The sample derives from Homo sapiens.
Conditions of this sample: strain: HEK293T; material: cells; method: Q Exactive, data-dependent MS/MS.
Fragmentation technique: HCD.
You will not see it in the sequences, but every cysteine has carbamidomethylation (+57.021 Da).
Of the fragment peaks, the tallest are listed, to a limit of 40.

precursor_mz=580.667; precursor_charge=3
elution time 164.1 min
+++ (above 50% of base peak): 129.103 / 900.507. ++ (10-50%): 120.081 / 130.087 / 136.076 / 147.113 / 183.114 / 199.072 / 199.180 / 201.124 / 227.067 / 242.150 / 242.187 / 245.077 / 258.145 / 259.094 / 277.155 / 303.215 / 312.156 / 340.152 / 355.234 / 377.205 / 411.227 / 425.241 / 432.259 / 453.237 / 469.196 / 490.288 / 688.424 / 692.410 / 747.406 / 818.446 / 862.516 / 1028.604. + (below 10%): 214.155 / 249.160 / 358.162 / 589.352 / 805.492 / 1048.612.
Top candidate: EDIIQLKPDVVITEK (99%)
Calculated monoisotopic mass: 1738.9717 Da
Source protein: T-complex protein 1 subunit gamma (CCT3, P49368)
Measured neutral mass: 1738.979 Da
Interpreted peaks: y1 at 147.113, y3 at 377.205, y4 at 490.288, y5 at 589.352, y6 at 688.424, y8 at 900.507, y9 at 1028.604, b2 at 245.077, b3 at 358.162, y1-H2O at 129.103, y1-NH3 at 130.087, y2-H2O at 258.145, b2-H2O at 227.067, b3-H2O at 340.152, b4-H2O at 453.237, int PDV at 312.156, int IIQ at 355.234, int PDVV at 411.227